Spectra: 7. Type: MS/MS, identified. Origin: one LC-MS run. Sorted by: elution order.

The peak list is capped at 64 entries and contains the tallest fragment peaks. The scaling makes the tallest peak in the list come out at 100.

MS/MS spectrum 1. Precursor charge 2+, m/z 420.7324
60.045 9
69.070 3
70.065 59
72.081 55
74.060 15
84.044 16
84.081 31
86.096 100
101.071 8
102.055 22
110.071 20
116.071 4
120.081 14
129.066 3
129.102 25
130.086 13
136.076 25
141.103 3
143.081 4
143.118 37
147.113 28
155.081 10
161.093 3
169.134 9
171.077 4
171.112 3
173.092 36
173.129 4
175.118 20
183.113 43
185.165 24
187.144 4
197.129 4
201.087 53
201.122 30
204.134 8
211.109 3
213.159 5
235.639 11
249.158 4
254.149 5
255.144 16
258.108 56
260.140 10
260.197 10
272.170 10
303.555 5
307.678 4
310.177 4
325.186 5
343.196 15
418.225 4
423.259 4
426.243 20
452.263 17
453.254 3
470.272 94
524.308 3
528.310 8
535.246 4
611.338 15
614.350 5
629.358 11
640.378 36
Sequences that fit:
* AEGIPTPR [95%]
Peak identities: 86.10 imm(L/I); 470.27 y4; 70.07 imm(P); 258.11 b3; 201.09 b2; 143.12 internal GI-CO; 640.38 y6; 173.09 a2; 102.06 imm(E); 175.12 y1; 452.26 y4-H2O; 255.14 y2-NH3; 84.04 imm(E-H2O); 74.06 imm(T); 235.64 y4^2; 272.17 y2; 171.11 internal GI

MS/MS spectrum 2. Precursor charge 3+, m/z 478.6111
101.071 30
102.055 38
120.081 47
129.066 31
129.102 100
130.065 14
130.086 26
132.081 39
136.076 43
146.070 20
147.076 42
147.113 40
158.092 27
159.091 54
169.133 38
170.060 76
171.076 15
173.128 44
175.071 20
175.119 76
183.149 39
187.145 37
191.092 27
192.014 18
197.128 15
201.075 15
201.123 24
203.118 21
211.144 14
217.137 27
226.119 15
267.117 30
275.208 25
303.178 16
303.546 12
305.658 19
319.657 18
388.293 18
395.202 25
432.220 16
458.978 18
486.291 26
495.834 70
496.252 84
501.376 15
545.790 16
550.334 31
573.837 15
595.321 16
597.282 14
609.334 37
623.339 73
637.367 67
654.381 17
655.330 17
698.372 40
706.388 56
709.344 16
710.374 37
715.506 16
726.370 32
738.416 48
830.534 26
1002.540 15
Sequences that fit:
* SSLSTQDTLLIKK [90%]
Peak identities: 129.10 y1-H2O; 147.08 a2; 147.11 y1; 101.07 imm(Q); 830.53 y7; 130.09 y1-NH3; 275.21 y2; 175.07 b2; 388.29 y3; 715.51 y6; 501.38 y4; 573.84 y10^2

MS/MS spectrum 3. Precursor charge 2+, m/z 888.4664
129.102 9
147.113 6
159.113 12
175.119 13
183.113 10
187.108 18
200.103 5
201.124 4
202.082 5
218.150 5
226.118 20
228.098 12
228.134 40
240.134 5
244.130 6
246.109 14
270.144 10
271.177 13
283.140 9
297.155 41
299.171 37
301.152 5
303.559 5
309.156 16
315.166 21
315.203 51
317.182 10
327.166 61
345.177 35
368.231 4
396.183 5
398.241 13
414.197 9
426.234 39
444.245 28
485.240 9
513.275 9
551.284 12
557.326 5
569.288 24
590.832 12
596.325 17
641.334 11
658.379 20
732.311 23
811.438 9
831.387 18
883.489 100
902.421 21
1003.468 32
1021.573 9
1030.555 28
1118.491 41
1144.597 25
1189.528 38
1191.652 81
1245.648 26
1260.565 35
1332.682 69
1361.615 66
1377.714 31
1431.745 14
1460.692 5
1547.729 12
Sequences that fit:
* VSGTVSTNFPQTIEPAK [99%]
Peak identities: 883.49 y8; 1332.68 b13; 327.17 b4-H2O; 315.20 y3; 426.23 b5-H2O; 345.18 b4; 444.25 b5; 1030.56 y9; 1245.65 y11; 1144.60 y10; 658.38 y6; 226.12 b3-H2O; 187.11 b2; 1431.75 y13; 246.11 internal SGT; 159.11 a2; 228.10 internal SGT-H2O; 317.18 a4; 129.10 y1-H2O; 147.11 y1; 244.13 b3; 557.33 y5; 218.15 y2; 201.12 y2-NH3

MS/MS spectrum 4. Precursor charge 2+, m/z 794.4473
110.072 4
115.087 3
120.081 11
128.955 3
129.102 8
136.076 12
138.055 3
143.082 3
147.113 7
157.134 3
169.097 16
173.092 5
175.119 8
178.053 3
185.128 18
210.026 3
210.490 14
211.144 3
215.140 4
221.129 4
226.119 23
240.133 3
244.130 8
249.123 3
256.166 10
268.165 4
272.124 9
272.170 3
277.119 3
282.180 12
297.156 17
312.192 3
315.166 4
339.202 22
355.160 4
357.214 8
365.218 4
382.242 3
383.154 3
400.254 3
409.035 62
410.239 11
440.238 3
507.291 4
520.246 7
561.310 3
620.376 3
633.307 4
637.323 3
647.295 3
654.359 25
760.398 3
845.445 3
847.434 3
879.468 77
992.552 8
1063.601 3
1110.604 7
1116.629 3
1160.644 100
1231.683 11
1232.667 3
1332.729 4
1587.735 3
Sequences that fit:
* LAATAPALPQPPSTPR [99%]
Peak identities: 1160.64 y11; 879.47 y8; 654.36 y6; 226.12 internal PQ; 339.20 b4-H2O; 185.13 b2; 169.10 internal AP; 282.18 internal PAL; 1231.68 y12; 410.24 b5-H2O; 256.17 b3; 357.21 b4; 244.13 internal AAT; 992.55 y9; 175.12 y1; 173.09 internal AT; 315.17 internal AATA; 507.29 b6-H2O; 1332.73 y13; 440.24 y8^2; 211.14 internal LP; 157.13 a2; 1063.60 y10; 143.08 internal AA; 272.17 y2; 115.09 internal AA-CO; 240.13 internal APA

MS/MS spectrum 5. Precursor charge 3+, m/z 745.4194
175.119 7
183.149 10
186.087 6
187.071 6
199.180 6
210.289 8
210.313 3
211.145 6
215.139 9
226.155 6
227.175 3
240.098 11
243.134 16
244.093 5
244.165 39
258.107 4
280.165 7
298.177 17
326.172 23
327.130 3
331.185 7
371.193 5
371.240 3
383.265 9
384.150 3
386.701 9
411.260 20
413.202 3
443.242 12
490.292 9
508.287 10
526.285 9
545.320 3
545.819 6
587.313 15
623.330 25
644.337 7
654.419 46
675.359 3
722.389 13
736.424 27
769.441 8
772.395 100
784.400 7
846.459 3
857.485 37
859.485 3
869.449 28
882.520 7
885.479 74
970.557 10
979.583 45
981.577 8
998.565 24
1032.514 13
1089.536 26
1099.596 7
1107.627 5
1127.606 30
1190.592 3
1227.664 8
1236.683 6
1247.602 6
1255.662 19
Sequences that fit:
* RITSEGQILEQPLDPSLIPK [99%]
Peak identities: 772.40 b7; 885.48 b8; 654.42 y6; 979.58 y9; 244.17 y2; 857.49 a8; 1127.61 b10; 998.57 b9; 326.17 internal PLD; 411.26 internal PSLI; 1255.66 b11; 298.18 internal PSL; 243.13 internal LE; 587.31 b5; 443.24 b8^2; 240.10 internal EQ-H2O; 183.15 internal PL-CO; 215.14 internal IT; 490.29 y9^2; 386.70 b7^2; 769.44 y7; 1227.66 a11; 882.52 y8; 280.17 internal PSL-H2O; 644.34 b6; 226.16 y2-H2O; 199.18 internal IL-CO; 1236.68 y11; 186.09 internal GQ; 187.07 internal EG; 211.15 internal PL; 1107.63 y10; 371.19 internal LEQ; 258.11 internal EQ; 545.32 y10-H2O^2; 371.24 b3; 413.20 internal LDPS; 227.18 internal IL
Likely interfering peptide: GGEGTGYFVDFSVR/2 at m/z 745.85, with 175.12 y1; 244.09 b3; 508.29 y4; 869.45 y7; 1032.51 y8; 1089.54 y9; 1247.60 y11

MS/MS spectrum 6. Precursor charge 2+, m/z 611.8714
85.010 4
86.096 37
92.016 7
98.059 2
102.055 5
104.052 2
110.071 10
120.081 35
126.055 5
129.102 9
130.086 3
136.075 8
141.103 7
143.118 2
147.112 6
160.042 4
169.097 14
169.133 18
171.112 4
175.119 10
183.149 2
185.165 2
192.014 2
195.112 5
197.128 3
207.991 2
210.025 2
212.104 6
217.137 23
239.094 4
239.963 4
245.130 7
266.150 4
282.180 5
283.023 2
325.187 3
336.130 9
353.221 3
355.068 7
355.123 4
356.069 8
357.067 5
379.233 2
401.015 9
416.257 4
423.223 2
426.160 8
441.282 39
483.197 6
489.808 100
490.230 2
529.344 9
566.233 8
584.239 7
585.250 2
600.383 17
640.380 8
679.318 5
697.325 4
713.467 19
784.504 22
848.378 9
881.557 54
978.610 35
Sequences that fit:
* IMPPALALQLR [99%]
Peak identities: 489.81 y9^2; 881.56 y8; 441.28 y8^2; 86.10 imm(L/I); 978.61 y9; 217.14 a2; 784.50 y7; 713.47 y6; 600.38 y5; 169.10 internal PA; 175.12 y1; 529.34 y4; 141.10 internal PA-CO; 245.13 b2; 282.18 internal PAL; 195.11 internal PP; 416.26 y3; 266.15 internal PPA; 353.22 internal PALA; 379.23 internal PPAL; 104.05 imm(M)

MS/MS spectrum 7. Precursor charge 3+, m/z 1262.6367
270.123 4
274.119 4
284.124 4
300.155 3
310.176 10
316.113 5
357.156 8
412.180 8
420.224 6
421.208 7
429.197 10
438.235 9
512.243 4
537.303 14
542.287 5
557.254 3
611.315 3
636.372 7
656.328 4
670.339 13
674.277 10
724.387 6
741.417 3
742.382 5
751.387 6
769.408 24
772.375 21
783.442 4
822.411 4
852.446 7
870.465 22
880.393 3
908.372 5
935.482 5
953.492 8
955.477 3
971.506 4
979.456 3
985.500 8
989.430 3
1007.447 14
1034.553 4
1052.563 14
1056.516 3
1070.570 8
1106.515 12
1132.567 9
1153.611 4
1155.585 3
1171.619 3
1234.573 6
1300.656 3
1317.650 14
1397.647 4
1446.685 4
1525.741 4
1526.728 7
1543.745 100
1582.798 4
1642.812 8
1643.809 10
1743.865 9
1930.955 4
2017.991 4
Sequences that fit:
* LGEELQVTTVTQNSVGLSWTVPEGQFDSFVVQYK [99%]
Peak identities: 1543.75 y13; 769.41 b7; 870.47 b8; 772.38 y13^2; 537.30 y4; 1052.56 b10-H2O; 1317.65 y11; 670.34 b6; 674.28 internal PEGQFD; 310.18 y2; 429.20 b4; 1643.81 y14 isotope; 438.24 y3; 1132.57 y9; 1743.87 y15; 1070.57 b10; 412.18 internal PEGQ; 985.50 y8; 953.49 b9-H2O; 1642.81 y14; 636.37 y5; 421.21 y3-NH3; 1526.73 y13-NH3; 852.45 b8-H2O; 420.22 y3-H2O; 316.11 internal GEE; 542.29 b5; 783.44 y6; 971.51 b9; 1446.69 y12; 284.12 internal PEG; 1525.74 y13-H2O; 1582.80 b15-NH3; 1153.61 b11-H2O; 274.12 internal SW; 741.42 a7; 300.16 b3; 1056.52 y18-H2O^2; 1171.62 b11

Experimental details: Source organism: Homo sapiens. Conditions of this sample: material: aortic valve leaflet; extract: 4 M guanidine hydrochloride extract (core matrisome), deglycosylated. Digestion enzyme: trypsin. The instrument in this experiment was Q Exactive HF; ions were fragmented by HCD.